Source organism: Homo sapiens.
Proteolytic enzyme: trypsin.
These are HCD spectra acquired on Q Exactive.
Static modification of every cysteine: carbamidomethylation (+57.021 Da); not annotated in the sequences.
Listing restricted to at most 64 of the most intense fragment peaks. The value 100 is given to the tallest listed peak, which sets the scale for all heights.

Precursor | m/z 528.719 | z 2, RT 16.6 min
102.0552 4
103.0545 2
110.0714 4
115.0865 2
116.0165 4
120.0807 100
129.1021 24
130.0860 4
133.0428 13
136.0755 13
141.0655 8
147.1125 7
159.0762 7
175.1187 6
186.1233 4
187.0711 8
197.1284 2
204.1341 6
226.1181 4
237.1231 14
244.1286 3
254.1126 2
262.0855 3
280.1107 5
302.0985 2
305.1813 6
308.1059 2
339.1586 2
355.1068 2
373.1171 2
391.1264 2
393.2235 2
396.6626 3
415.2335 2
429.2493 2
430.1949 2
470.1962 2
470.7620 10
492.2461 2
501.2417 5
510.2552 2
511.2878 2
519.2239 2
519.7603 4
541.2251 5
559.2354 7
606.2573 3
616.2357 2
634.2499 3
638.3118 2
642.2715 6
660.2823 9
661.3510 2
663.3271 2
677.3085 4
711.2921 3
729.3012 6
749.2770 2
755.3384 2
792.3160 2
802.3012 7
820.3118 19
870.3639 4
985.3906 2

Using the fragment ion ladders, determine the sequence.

The precursor sits at m/z 528.719 with charge 2+, so the neutral mass is 1055.423 Da.

Reading the y ions from the C-terminus, with water plus a proton (19.018) as the start:
y2 237.1231: +218.1053 = a gap, perhaps A + F
y? 755.3384: +518.2153 = an open gap
y? 870.3639: +115.0255 = D
y? 985.3906: +115.0267 = D
From the final y ion to the full peptide (MH+): 71.04 = A

In the b series, reading runs from the N-terminus and begins at a proton (1.007):
b? 187.0711: +186.0638 = a gap, perhaps W, or A + D, or E + G
b? 302.0985: +115.0274 = D
b? 430.1949: +128.0964 = K
b? 559.2354: +129.0405 = E
b? 660.2823: +101.0469 = T
b? 820.3118: +160.0295 = C(+57.02)
Between the last b ion and the whole peptide (MH+ - H2O): 218.11 = a gap, perhaps A + F

Combined: ADDKETC<218.1053>. These steps give only the mass of each gap.

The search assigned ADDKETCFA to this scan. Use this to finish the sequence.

FA weighs 218.106, for the gap of 218.1053.
The peptide's calculated mass is 1055.423 Da.

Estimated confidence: almost certain
Assignments: 102.0552 = immonium E, 120.0807 = immonium F, 133.0428 = immonium C(cam), 159.0762 = a2, 187.0711 = b2, 237.1231 = y2, 244.1286 = internal-DK, 262.0855 = internal-TC, 280.1107 = internal-CF-CO, 302.0985 = b3, 308.1059 = internal-CF, 373.1171 = internal-ETC-H2O, 391.1264 = internal-ETC, 430.1949 = b4, 519.2239 = internal-KETC, 541.2251 = b5-H2O, 559.2354 = b5, 642.2715 = b6-H2O, 660.2823 = b6, 755.3384 = y6, 792.3160 = a7, 802.3012 = b7-H2O, 820.3118 = b7, 870.3639 = y7, 985.3906 = y8